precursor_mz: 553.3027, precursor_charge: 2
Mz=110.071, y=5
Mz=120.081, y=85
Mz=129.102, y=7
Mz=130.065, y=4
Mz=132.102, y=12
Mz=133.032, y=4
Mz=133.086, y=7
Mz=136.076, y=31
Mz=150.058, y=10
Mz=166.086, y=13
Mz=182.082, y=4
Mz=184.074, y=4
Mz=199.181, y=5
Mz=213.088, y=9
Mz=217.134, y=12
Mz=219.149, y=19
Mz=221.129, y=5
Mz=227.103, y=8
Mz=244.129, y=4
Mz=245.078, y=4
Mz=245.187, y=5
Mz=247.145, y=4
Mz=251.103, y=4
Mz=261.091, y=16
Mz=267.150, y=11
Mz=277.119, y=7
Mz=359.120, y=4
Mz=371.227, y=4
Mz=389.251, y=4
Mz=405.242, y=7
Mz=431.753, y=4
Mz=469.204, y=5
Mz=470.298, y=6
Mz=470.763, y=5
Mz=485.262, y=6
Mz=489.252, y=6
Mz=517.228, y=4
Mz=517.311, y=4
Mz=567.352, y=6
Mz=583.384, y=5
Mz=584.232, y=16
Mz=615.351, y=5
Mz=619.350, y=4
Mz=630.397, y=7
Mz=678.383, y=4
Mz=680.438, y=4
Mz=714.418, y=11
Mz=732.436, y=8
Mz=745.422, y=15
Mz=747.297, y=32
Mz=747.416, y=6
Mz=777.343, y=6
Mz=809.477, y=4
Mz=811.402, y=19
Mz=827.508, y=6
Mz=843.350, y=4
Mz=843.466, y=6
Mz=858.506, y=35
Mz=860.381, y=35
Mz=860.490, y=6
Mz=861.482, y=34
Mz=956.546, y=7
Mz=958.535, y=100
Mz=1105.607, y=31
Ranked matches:
- FPELKVIEM (99%)
Calculated monoisotopic mass: 1104.5889 Da | Share of listed intensity explained: 43% | Organism: Homo sapiens | Precursor neutral mass: 1104.591 Da
Ions assigned: 958.535: y8, 120.081: immonium F, 861.482: y7, 261.091: y2-H2O, 217.134: a2, 714.418: b6, 150.058: y1, 227.103: internal-PE, 732.436: y6, 956.546: b8, 827.508: b7, 567.352: internal-PELKV, 843.466: y7-H2O, 470.298: internal-ELKV, 470.763: y8-H2O++, 615.351: b5, 680.438: internal-PELKVI, 619.350: y5

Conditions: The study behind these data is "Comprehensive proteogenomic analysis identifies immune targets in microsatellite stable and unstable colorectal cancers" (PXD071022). Derived from Homo sapiens. No digest: the peptides were measured without adding a protease. Instrument: Orbitrap Ascend.